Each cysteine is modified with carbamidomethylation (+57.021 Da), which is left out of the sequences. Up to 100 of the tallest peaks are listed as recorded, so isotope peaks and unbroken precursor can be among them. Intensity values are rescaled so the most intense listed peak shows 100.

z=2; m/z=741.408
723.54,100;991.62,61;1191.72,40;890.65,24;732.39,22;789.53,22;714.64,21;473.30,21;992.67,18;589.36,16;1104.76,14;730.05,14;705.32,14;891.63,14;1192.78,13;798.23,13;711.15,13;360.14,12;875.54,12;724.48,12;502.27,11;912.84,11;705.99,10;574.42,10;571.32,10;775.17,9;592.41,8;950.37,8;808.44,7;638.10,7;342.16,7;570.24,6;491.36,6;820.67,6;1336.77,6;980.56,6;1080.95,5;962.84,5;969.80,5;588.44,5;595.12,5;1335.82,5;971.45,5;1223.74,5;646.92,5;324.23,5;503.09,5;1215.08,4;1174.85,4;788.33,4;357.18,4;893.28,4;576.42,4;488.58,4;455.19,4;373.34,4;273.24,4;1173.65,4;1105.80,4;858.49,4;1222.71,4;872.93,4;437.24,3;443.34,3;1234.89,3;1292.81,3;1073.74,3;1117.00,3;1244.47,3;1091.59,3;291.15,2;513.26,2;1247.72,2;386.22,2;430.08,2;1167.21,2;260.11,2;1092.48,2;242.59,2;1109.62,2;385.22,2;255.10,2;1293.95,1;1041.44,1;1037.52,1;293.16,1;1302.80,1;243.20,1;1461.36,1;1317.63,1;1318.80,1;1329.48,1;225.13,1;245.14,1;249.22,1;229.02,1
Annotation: y3 +LLK (373.34), y4 +E (502.27), y5 +S (589.36), y7 +SL (789.53), y8 +T (890.65), y9 +T (991.62), y10 +L (1104.76), y11 +S (1191.72), y12 +T (1292.81), y12 2+ (646.92), b2 +(+42.01)-FT (291.15), b4 +SL (491.36), b5 +T (592.41), b9 (980.56), b10 +E (1109.62), b11 +L (1222.71), b12 +L (1335.82), y5-H2O (571.32), y11-H2O (1173.65), b2-H2O (273.24), b3-H2O (360.14), b4-H2O (473.30), b5-H2O (574.42), b8-H2O (875.54), b10-H2O (1091.59), p-H2O 2+ (732.39), y4 iso1 (503.09), y8 iso1 (891.63), y9 iso1 (992.67), b10-H2O iso1 (1092.48), y10 iso1 (1105.80), y11 iso1 (1192.78), y12 iso1 (1293.95)
Top hit: (+42.01)-FTSLTTSLSELLK, probability 0.80; something unlisted, probability 0.20
Observed mass: 1480.801 Da

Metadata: The analysed material came from Arabidopsis thaliana. Cleavage enzyme: trypsin. The peptides were measured on LTQ Orbitrap Velos. MS2 resolution: low (0.5 m/z tolerance).